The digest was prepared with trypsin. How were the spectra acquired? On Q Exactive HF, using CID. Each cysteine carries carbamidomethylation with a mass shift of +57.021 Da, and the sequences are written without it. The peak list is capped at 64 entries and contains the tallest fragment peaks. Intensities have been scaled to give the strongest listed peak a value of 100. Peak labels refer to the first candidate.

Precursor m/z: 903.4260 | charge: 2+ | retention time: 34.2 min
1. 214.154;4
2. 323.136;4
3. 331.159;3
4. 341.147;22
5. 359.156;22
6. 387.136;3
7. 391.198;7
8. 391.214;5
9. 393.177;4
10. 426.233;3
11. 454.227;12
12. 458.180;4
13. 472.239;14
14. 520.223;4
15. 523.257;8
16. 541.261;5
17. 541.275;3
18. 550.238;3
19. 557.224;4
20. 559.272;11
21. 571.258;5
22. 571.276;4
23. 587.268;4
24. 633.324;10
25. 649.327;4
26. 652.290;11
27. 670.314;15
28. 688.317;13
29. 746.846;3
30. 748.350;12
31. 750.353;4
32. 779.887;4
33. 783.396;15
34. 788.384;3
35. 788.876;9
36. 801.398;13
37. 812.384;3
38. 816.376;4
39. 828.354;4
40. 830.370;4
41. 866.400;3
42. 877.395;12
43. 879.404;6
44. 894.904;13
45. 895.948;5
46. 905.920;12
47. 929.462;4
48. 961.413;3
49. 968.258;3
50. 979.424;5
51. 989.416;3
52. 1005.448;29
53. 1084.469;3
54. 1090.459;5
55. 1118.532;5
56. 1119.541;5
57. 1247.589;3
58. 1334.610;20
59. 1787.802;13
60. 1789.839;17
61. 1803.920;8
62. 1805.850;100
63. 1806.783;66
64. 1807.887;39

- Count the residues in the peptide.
  Residue count: 15.

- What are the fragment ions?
  391.198: y3 +SER
633.324: y5 +LE
748.350: y6 +D
877.395: y7 +E
1005.448: y8 +Q
1118.532: y9 +L
1247.589: y10 +E
1334.610: y11 +S
788.384: y13^2 +QI
359.156: b3 +ETQ
472.239: b4 +I
559.272: b5 +S
688.317: b6 +E
801.398: b7 +L
929.462: b8 +Q
341.147: b3-H2O
454.227: b4-H2O
541.261: b5-H2O
670.314: b6-H2O
783.396: b7-H2O
331.159: a3
894.904: precursor-NH3^2
1805.850: precursor
1119.541: y9+i

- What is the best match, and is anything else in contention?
  ETQISELQEDLESER
Match confidence: near certain, 99%
Other candidates: none